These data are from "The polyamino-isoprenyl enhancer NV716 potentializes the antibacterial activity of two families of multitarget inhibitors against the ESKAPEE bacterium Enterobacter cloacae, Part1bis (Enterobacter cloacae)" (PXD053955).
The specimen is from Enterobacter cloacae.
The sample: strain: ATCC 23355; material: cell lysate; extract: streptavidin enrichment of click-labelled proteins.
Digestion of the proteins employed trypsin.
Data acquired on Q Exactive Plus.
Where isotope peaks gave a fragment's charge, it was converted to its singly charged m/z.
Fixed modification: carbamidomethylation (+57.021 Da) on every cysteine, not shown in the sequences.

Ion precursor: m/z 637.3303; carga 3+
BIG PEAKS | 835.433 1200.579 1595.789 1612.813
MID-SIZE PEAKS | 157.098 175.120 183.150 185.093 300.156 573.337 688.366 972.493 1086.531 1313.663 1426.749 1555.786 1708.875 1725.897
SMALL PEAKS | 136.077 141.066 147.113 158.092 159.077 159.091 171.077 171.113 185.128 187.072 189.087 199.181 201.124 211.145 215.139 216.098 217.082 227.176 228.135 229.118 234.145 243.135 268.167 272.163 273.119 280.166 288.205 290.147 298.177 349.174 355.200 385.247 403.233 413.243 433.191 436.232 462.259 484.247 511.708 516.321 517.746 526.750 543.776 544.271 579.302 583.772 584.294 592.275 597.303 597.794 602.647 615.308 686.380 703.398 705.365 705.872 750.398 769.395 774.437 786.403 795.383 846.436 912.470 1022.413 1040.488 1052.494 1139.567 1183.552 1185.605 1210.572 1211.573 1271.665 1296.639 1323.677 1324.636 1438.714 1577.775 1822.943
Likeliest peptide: SPIGELINNHFDGLIDR 99%
Modifications: none
Calculated monoisotopic mass: 1908.9694 Da
Taxon: Enterobacter cloacae
Order taken from the database: none
Fragment assignments: a(2) (157.10), y(1)-NH3 (158.09), int. GE-CO (159.08), int. IG (171.11), y(1) (175.12), int. PI-CO (183.15), b(2) (185.09), int. GE (187.07), int. LI-CO (199.18), int. ID-CO (201.12), int. PI (211.15), int. EL-CO (215.14), int. LI (227.18), int. IN (228.14), int. ID (229.12), int. EL (243.14), int. PIG (268.17), y(2)-NH3 (273.12), b(3)-H2O (280.17), y(2) (290.15), b(3) (298.18), int. IGE (300.16), b(4) (355.20), y(3) (403.23), int. IGEL (413.24), b(5) (484.25), y(4) (516.32), y(9)++ (543.78), y(9)++ isotope (544.27), y(5) (573.34), y(10)-NH3++ (592.28), y(6) (688.37), y(12)-NH3++ (705.37), y(12)-NH3++ isotope (705.87), y(13)-H2O++ (769.40), y(7) (835.43), y(8) (972.49), y(9) (1086.53), y(10)-NH3 (1183.55), y(10) (1200.58), y(11)-NH3 (1296.64), y(11) (1313.66), y(12) (1426.75), y(13) (1555.79), y(14)-NH3 (1595.79), y(14) (1612.81), y(15)-NH3 (1708.88), y(15) (1725.90), y(16) (1822.94)